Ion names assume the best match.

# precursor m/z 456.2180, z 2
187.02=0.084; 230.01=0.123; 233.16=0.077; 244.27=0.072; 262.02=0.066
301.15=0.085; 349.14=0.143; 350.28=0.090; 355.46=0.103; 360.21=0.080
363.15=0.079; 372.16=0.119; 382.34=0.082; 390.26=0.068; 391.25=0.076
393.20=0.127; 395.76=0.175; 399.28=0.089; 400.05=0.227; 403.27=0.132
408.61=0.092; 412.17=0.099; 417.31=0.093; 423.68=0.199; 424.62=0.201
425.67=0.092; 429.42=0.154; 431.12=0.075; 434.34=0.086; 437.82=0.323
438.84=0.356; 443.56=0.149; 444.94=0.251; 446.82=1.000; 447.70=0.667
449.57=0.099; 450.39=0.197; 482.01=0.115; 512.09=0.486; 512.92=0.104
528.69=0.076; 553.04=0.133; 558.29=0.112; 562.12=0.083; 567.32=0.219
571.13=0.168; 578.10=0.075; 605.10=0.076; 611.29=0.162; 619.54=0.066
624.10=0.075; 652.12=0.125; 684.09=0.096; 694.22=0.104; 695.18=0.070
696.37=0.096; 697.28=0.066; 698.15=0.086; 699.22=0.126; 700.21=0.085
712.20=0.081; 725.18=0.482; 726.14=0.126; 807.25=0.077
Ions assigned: {"y(3) +MAK": 349.14, "y(4) +Y": 512.09, "y(5) +V": 611.29, "y(6) +N": 725.18, "y(6)++": 363.15, "b(2) +DA": 187.02, "b(3) +N": 301.15, "b(4) +V": 400.05, "b(6) +YM": 694.22, "precursor-H2O++": 446.82, "y(4) 13C": 512.92, "y(6) 13C": 726.14}
Call: DANVYMAK
Reliability: 99%
Could also be: none
PTMs: none | Elemental formula: C39H62N10O13S | Calculated mass: 910.4219 Da | Precursor error: -0.4 ppm | Explained intensity: 31% | Protein match: 14-3-3 domain-containing protein (KP509_37G003300, A0A8T2Q4X2) | Protein positions: 7-14 | Protein's organism: Ceratopteris richardii | Precursor neutral mass: 910.421 Da | Residues whose order the peaks leave open: D1-A2, A7-K8

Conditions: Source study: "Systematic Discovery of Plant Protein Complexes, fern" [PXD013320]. Sample origin: Ceratopteris richardii. Experimental condition: run type: fraction series; material: frond extract; extract: native extract, size exclusion chromatography. Digestion protease: trypsin. MS/MS acquired on Orbitrap Fusion. Fragment tolerance: 0.5 m/z.